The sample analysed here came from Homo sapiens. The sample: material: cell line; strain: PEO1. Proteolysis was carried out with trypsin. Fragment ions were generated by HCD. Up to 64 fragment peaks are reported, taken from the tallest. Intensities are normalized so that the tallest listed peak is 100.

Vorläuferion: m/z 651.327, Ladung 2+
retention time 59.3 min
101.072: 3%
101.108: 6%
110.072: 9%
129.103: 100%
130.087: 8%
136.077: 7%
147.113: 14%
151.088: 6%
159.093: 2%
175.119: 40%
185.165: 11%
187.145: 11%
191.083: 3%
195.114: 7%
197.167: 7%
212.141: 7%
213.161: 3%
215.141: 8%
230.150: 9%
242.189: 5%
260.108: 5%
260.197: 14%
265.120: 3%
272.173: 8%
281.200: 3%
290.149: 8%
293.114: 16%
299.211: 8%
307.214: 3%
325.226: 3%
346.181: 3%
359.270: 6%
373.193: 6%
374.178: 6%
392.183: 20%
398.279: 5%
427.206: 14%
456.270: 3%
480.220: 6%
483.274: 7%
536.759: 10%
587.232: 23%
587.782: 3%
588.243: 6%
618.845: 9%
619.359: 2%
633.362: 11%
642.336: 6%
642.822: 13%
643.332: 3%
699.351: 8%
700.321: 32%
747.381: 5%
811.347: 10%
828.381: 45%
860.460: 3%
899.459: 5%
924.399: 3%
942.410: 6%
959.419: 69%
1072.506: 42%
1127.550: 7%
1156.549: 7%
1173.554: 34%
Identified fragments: 175.119 (y1), 290.149 (y2), 427.206 (y3), 587.232 (y4), 700.321 (y5), 828.381 (y6), 959.419 (y7), 480.220 (y7^2), 1072.506 (y8), 536.759 (y8^2), 1173.554 (y9), 230.150 (b2), 1127.550 (b9), 811.347 (y6-NH3), 212.141 (b2-H2O), 325.226 (b3-H2O), 456.270 (b4-H2O), 101.108 (a1), 642.822 (precursor-NH3^2), 187.145 (internal TI-CO), 215.141 (internal TI), 260.108 (internal MQ), 346.181 (internal TIM), 373.193 (internal IMQ), 101.072 (Q immonium), 110.072 (H immonium)
Peptide call: KTIMQLC(cam)HDR
Confidence: 0.99
PTMs: carbamidomethylation on C7 | Calculated monoisotopic mass: 1300.6380 Da | Explained intensity: 55%